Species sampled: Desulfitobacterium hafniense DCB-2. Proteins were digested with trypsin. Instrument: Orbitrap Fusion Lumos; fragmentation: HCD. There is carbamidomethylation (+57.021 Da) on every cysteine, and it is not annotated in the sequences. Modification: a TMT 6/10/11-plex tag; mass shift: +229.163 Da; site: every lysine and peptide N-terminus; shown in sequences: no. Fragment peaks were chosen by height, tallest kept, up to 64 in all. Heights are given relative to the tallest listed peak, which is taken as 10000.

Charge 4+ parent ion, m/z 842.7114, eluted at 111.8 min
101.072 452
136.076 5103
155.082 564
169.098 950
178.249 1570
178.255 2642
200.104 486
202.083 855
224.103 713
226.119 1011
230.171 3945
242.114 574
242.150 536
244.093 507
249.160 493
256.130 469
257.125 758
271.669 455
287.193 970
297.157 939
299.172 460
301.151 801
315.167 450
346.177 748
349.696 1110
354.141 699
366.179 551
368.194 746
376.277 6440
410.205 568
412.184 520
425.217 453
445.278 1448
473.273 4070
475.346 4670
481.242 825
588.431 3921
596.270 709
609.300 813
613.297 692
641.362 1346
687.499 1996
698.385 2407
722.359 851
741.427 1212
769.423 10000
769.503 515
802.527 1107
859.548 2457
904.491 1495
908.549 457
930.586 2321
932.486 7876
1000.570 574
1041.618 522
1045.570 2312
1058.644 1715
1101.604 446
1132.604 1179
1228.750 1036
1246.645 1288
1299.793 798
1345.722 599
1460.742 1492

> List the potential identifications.
GWPAGAYISNVDPSGPAAQAGIQAGDVLVK (confidence 0.99)

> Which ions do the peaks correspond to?
immonium Q 101.072
immonium Y 136.076
int(GP) 155.082
int(PA) 169.098
int(AQ) 200.104
int(SN) 202.083
int(PSG-H2O) 224.103
int(PAG) 226.119
cleaved tag 230.171
int(PSG) 242.114
int(IQ) 242.150
int(AGD) 244.093
int(QAG) 257.125
b1 287.193
int(PAGA) 297.157
int(GIQ) 299.172
int(SNV) 301.151
int(ISN) 315.167
int(PAAQ) 368.194
y1 376.277
int(PSGPA) 410.205
a2 445.278
b2 473.273
y2 475.346
int(PSGPAA) 481.242
y3 588.431
b4 641.362
y4 687.499
b5 698.385
y13-NH3++ 741.427
b6 769.423
y5 802.527
y6 859.548
a7 904.491
y7 930.586
b7 932.486
y8-NH3 1041.618
b8 1045.570
y8 1058.644
b9 1132.604
y10 1228.750
b10 1246.645
y11 1299.793
b11 1345.722
b12 1460.742

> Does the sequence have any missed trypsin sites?
No site was missed.

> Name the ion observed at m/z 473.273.
The identity of the m/z 473.273 peak is b2: the first 2 residues (GW), charge 1+.

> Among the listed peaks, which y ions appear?
y1, y2, y3, y4, y5, y6, y7, y8, y10 and y11.